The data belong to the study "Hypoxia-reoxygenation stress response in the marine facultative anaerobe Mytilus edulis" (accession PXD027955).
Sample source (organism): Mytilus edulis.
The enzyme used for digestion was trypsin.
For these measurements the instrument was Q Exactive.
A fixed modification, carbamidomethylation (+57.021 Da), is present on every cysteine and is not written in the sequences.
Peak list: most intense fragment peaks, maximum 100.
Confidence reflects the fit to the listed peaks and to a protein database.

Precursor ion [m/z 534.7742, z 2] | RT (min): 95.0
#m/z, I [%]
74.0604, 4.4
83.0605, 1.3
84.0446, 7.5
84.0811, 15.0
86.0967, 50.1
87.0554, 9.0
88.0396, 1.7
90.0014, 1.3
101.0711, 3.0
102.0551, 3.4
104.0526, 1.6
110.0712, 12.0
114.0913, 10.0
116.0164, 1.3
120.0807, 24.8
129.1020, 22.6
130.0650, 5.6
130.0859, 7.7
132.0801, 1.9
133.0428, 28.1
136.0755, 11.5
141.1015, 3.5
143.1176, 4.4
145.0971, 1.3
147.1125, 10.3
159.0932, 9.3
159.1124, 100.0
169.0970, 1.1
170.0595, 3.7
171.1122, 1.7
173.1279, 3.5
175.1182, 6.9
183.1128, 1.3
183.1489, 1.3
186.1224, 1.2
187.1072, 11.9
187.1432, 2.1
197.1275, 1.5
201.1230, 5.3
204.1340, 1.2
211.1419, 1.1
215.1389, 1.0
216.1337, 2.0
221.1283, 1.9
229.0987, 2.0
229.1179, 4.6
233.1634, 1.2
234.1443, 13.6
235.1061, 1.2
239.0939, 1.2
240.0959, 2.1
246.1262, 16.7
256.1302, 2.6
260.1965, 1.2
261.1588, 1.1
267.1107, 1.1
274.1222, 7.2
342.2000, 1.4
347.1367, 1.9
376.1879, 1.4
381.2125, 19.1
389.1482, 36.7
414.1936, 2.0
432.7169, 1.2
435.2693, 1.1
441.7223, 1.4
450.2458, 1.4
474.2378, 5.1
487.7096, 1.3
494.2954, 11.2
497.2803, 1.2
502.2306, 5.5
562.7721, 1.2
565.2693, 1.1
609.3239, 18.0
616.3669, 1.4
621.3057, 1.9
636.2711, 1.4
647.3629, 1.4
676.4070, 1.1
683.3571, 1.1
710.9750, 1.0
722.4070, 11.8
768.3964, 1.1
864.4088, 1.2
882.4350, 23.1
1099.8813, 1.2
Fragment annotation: 147.1125 (y1 +K) | 234.1443 (y2 +S) | 381.2125 (y3 +F) | 494.2954 (y4 +I) | 609.3239 (y5 +D) | 722.4070 (y6 +L) | 882.4350 (y7 +C) | 441.7223 (y7++) | 187.1072 (b2 +SV) | 347.1367 (b3 +C) | 129.1020 (y1-H2O) | 130.0859 (y1-NH3) | 216.1337 (y2-H2O) | 432.7169 (y7-H2O++) | 169.0970 (b2-H2O) | 159.1124 (a2) | 201.1230 (int. LD-CO) | 229.1179 (int. LD) | 233.1634 (int. IF-CO) | 235.1061 (int. FS) | 246.1262 (int. CL-CO) | 261.1588 (int. IF) | 274.1222 (int. CL) | 342.2000 (int. LDI) | 376.1879 (int. DIF) | 389.1482 (int. CLD) | 502.2306 (int. CLDI) | 84.0811 (imm(K-NH3)) | 86.0967 (imm(L/I)) | 88.0396 (imm(D)) | 120.0807 (imm(F)) | 133.0428 (imm(C(cam)))
Best hit: SVCLDIFSK - high, 99%
Mods: only the fixed ones | Theoretical neutral mass: 1067.5321 Da | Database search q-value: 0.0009 | Taxon: Mytilus edulis | Cleavage: one end was not made by the enzyme | Order not fixed by the main ion series: S1-V2